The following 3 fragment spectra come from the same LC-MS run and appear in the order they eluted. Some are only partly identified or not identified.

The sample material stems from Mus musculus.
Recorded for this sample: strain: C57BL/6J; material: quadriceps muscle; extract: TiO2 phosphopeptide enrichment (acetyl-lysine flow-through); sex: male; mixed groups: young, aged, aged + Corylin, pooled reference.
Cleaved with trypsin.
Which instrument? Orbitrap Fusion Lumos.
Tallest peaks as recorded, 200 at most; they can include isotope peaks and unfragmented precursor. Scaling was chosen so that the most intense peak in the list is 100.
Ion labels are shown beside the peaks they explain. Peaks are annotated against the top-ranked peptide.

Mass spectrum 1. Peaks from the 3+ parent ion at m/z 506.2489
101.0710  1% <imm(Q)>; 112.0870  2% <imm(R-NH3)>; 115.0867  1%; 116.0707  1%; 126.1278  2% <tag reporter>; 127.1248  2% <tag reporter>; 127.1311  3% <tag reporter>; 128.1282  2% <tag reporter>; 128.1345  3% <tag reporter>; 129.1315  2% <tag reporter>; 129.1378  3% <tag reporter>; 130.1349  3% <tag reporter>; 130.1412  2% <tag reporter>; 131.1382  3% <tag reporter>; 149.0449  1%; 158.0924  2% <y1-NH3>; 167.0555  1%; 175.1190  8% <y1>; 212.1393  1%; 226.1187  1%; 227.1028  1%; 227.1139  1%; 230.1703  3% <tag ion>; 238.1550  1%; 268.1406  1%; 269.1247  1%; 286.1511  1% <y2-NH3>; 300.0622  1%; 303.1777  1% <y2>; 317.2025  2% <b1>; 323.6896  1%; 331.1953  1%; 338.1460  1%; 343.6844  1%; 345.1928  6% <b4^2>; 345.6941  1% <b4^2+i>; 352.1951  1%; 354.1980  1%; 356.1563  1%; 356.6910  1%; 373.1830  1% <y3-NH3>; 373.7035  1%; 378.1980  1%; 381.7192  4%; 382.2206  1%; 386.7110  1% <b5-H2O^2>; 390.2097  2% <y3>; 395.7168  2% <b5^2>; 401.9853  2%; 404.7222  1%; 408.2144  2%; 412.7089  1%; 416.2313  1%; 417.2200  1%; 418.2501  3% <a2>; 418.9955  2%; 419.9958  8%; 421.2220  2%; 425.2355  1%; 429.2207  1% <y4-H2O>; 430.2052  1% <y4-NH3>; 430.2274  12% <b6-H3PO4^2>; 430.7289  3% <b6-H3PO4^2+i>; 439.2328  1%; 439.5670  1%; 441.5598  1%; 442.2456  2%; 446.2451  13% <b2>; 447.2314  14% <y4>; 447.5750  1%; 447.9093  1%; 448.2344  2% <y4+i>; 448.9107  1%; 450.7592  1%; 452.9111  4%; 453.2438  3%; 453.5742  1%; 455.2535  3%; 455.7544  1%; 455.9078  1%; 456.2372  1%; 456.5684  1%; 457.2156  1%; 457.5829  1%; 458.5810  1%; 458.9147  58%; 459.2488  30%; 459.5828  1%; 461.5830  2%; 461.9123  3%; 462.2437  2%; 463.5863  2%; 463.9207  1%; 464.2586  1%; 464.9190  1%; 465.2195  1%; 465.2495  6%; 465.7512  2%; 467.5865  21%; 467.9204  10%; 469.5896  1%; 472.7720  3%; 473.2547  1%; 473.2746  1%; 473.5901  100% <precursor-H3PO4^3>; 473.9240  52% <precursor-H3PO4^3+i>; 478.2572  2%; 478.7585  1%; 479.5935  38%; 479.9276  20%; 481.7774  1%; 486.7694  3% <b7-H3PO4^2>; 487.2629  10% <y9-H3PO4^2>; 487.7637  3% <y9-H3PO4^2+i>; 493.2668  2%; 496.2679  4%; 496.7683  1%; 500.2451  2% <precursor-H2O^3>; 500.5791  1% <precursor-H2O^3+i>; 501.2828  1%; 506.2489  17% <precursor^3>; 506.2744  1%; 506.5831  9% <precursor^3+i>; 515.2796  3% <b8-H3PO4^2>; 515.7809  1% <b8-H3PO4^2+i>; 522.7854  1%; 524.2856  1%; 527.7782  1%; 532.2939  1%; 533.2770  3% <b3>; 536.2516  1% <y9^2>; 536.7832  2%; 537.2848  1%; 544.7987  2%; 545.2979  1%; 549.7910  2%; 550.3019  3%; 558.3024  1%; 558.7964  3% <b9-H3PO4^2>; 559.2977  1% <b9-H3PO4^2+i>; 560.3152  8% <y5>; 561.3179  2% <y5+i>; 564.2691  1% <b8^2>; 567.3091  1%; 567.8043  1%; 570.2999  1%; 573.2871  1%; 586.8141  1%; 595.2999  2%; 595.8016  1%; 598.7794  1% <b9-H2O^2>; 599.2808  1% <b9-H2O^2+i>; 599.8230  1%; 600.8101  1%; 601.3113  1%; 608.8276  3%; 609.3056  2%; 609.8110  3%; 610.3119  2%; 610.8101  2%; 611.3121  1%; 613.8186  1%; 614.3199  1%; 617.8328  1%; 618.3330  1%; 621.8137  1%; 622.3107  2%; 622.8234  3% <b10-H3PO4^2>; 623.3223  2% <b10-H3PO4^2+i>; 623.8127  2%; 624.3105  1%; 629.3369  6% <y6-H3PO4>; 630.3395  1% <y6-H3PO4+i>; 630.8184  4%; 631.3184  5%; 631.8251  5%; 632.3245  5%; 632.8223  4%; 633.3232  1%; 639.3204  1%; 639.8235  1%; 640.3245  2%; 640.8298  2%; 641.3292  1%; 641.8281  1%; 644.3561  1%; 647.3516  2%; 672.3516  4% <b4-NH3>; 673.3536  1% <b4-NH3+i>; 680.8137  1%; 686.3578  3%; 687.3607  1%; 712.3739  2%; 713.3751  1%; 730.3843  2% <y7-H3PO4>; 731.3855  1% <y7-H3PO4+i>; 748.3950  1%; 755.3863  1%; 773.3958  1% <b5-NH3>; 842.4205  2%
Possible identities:
1. [TMT6plex]-SESRTS[Phospho]LGSQR, probability 90%
2. [TMT6plex]-SESRT[Phospho]SLGSQR, probability 10%
Formula: C54[13C]4H103N19[15N]O25P; Calculated mass: 1515.7245 Da; Protein's organism: Mus musculus

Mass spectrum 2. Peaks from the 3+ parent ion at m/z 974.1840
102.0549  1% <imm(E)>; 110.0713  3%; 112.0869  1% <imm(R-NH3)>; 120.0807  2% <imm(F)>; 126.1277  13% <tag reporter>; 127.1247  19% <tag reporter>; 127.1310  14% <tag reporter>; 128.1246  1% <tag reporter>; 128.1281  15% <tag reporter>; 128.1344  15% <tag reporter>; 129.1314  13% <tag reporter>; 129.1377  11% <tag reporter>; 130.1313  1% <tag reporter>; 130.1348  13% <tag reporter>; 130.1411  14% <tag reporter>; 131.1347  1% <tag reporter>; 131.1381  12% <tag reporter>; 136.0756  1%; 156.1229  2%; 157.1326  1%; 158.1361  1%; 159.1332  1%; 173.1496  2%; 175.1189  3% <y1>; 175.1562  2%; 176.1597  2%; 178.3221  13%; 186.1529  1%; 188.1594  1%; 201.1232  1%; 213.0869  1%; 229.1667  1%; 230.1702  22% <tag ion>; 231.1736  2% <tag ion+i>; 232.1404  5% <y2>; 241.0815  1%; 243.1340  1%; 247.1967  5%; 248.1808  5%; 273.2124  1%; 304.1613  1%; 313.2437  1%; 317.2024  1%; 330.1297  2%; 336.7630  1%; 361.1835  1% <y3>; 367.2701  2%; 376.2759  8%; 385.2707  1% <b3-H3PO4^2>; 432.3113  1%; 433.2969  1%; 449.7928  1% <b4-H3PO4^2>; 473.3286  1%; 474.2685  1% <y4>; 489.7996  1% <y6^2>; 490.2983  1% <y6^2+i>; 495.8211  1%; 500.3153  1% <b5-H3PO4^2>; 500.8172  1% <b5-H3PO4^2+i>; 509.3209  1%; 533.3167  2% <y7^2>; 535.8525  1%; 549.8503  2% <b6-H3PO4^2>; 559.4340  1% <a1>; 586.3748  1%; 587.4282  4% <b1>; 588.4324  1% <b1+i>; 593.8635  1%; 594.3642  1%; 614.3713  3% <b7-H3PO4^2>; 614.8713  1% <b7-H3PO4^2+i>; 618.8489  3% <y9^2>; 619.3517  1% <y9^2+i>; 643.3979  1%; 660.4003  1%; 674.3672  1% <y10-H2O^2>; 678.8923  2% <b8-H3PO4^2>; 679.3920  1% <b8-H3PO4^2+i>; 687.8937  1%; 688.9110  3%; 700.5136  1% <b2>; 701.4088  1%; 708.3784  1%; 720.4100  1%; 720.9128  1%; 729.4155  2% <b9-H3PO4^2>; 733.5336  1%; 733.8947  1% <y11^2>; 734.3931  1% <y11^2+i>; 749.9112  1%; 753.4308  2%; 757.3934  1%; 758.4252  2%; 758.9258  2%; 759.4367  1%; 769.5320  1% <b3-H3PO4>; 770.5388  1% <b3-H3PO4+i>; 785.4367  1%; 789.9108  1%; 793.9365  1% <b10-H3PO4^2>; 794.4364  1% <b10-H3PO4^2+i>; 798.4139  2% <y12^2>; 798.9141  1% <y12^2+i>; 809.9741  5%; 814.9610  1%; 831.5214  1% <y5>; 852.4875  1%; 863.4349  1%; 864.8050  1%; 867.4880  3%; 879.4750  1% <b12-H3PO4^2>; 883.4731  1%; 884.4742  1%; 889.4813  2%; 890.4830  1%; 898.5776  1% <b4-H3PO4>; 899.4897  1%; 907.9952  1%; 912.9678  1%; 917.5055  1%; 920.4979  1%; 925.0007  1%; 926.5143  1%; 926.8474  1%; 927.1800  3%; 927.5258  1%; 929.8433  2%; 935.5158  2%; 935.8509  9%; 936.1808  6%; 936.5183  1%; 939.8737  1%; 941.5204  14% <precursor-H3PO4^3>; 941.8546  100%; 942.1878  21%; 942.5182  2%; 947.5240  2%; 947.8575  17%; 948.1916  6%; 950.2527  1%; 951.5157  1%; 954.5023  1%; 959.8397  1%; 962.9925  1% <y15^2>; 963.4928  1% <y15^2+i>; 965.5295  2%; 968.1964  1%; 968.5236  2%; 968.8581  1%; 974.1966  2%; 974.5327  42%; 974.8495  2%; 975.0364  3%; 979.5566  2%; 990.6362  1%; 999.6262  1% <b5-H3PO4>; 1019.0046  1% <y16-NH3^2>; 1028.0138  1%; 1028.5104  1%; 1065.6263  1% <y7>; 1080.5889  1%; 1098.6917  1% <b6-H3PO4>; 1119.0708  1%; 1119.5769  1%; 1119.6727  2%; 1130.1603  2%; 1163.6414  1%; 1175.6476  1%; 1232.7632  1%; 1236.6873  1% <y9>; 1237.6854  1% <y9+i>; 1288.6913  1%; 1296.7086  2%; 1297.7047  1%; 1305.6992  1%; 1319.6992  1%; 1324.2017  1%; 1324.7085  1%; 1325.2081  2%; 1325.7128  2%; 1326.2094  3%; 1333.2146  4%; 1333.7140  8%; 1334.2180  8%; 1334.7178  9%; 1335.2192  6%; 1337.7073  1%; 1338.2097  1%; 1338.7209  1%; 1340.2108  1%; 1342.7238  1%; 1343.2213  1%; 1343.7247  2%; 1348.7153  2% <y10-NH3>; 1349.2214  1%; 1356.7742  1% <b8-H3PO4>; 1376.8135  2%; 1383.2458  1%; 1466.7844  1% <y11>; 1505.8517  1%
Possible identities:
1. [TMT6plex]-K[TMT6plex]LS[Phospho]ETVEETEGNSFK[TMT6plex]LEGR, probability 95%
Formula: C115[13C]12H210N28[15N]3O44P; Calculated mass: 2919.5199 Da; Protein's organism: Mus musculus

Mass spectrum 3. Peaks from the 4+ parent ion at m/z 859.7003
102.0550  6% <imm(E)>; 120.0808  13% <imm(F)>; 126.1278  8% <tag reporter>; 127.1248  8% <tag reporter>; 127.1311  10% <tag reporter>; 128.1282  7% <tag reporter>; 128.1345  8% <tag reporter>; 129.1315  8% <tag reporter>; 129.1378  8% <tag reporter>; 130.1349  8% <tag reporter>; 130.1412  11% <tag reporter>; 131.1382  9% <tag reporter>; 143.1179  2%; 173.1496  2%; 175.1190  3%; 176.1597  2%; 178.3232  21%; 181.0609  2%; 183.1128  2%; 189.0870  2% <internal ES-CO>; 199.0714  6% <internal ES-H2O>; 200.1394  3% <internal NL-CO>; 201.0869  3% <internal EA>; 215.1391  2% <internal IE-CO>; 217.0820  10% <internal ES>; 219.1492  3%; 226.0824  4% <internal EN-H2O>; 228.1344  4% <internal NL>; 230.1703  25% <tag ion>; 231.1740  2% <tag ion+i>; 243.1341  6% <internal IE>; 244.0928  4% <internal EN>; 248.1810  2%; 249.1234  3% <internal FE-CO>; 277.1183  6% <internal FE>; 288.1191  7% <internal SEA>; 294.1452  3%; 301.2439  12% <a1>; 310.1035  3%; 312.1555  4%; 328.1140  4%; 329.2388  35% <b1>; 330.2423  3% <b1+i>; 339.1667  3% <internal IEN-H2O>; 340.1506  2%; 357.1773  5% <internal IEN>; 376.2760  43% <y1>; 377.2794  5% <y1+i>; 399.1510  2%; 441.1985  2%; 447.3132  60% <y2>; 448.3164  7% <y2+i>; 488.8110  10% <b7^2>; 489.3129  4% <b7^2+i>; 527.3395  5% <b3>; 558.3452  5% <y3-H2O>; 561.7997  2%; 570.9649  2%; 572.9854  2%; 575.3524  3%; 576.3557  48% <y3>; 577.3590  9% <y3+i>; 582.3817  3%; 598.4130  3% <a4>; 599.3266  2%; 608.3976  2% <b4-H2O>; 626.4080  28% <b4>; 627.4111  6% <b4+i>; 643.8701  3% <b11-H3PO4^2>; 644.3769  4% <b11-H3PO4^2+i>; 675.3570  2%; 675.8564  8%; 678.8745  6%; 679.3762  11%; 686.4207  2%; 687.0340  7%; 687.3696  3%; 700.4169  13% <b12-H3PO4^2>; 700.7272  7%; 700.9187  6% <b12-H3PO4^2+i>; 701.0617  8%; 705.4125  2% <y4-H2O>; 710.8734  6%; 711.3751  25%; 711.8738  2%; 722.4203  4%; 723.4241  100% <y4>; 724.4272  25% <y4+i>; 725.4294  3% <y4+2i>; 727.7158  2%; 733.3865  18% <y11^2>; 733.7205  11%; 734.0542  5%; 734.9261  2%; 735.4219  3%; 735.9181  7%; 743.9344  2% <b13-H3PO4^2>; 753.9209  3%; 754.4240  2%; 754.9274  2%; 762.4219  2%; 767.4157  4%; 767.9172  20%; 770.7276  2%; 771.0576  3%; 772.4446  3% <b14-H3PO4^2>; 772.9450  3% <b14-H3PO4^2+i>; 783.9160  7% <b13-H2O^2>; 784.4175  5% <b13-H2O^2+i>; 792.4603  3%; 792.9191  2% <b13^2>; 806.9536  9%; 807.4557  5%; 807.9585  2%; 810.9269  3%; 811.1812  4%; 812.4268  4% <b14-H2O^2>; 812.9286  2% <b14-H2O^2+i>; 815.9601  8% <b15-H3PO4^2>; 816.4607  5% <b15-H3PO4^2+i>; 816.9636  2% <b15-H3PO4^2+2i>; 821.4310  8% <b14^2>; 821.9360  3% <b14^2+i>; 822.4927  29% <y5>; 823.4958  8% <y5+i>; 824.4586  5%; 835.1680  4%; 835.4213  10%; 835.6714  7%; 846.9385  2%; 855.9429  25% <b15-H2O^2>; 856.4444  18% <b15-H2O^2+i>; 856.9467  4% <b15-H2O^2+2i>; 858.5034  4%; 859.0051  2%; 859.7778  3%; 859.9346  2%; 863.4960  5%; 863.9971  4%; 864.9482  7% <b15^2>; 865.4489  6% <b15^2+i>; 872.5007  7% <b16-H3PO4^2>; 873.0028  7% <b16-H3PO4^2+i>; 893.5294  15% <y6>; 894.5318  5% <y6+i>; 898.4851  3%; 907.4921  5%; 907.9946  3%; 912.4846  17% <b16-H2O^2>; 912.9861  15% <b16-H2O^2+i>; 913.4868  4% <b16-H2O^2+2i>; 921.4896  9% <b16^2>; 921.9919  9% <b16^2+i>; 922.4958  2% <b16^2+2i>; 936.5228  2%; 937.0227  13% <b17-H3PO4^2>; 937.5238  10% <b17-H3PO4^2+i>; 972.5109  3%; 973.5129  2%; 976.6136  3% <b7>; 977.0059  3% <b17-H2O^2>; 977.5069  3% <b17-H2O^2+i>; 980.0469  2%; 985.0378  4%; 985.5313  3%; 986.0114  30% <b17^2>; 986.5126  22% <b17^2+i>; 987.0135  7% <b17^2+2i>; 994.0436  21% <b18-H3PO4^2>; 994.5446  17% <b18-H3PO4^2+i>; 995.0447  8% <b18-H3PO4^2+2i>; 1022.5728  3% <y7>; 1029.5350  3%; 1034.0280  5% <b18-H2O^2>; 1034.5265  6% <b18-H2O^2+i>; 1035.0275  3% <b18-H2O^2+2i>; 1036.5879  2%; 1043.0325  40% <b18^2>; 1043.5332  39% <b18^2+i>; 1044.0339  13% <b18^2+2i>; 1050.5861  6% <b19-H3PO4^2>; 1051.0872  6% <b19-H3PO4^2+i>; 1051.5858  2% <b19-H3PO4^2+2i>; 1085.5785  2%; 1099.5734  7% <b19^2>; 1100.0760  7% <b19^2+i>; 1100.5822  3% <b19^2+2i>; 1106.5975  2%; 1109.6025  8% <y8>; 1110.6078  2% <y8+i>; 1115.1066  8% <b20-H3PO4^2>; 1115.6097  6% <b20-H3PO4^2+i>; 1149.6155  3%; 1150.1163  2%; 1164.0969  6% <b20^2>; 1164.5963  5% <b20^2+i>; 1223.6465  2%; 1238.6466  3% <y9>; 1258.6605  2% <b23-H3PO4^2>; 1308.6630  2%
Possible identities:
1. [TMT6plex]-VPTVPPRPGSS[Phospho]LSGSIENLESEAVFEAK[TMT6plex], probability 55%
2. [TMT6plex]-VPTVPPRPGS[Phospho]SLSGSIENLESEAVFEAK[TMT6plex], probability 45%
Protein's organism: Mus musculus